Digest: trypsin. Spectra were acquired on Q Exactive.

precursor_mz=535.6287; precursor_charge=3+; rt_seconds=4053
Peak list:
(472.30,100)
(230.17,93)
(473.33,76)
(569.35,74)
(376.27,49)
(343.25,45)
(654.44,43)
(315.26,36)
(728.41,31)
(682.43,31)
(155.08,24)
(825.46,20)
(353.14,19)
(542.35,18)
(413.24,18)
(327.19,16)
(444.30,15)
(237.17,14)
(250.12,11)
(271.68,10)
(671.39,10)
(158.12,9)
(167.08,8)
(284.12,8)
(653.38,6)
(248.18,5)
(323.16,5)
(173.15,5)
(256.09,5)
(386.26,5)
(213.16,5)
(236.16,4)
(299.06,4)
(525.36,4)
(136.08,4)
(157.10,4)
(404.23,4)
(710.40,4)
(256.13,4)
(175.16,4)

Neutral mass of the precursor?
Evaluating 3 × (m/z − 1.00728) gives 1603.864 Da.

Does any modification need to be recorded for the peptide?
Yes, record a TMT 6/10/11-plex tag on the N-terminus, phosphorylation on S8 and a TMT 6/10/11-plex tag on K10.

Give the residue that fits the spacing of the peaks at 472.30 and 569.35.
The spacing comes out at 97.05. That corresponds to proline (P), residue mass 97.05.

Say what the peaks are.
- y1, 376.27
- y2, 473.33
- y2^2+, 237.17
- b1, 343.25
- b2, 472.30
- b3, 569.35
- b4, 682.43
- y3-H3PO4, 542.35
- y3-H3PO4^2+, 271.68
- y4-H3PO4, 671.39
- y5-H3PO4, 728.41
- y6-H3PO4, 825.46
- y6-H3PO4^2+, 413.24
- a1, 315.26
- a2, 444.30
- a4, 654.44
- internal-PG, 155.08
- internal-PGE, 284.12
- whole tag, 230.17

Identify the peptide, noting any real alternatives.
(+229.16)-IEPIPGES(+79.97)PK(+229.16) (very high)

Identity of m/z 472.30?
For m/z 472.30, the assignment is b2: the first 2 residues (IE), charge 1+.

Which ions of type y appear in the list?
y1 and y2.